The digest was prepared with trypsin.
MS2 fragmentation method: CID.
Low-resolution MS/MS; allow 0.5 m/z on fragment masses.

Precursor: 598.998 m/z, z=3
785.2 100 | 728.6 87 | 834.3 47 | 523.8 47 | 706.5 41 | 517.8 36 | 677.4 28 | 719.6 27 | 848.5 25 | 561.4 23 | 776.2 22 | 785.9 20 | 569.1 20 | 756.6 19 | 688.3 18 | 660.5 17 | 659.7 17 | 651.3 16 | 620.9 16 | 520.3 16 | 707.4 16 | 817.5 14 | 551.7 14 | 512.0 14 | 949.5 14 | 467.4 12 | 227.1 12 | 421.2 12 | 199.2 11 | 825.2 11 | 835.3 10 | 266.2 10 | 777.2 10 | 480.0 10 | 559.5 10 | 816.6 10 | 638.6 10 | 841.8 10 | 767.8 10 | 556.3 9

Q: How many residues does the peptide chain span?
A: It contains 14 residues.

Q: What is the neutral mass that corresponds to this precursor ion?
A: Subtract 1.00728 from the m/z and multiply the result by 3: 1793.972 Da.

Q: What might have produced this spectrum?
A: LLLHENQLQWVHHK 0.99

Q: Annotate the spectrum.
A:
421.2: y3 +HHK
520.3: y4 +V
706.5: y5 +W
834.3: y6 +Q
728.6: y11++
785.2: y12++ +L
523.8: y12+++
841.8: y13++ +L
561.4: y13+++
227.1: b2 +LL
848.5: b7
638.6: b10++ +LQW
756.6: b12++ +VH
825.2: b13++ +H
266.2: y2-H2O
817.5: y6-NH3
199.2: a2
688.3: y5-H2O or b11++
707.4: y5 M+1
835.3: y6 M+1

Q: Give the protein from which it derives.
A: Reticulon-4 receptor-like 1 (Rtn4rl1, Q8K0S5, Mus musculus), residues 202 to 215; number of other genes with the same peptide: 1.

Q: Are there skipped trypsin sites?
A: It has none.

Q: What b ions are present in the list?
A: b2, b7, b10, b12 and b13.

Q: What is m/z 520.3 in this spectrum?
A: The peak at m/z 520.3 is y4: the last 4 residues (VHHK), charge 1+.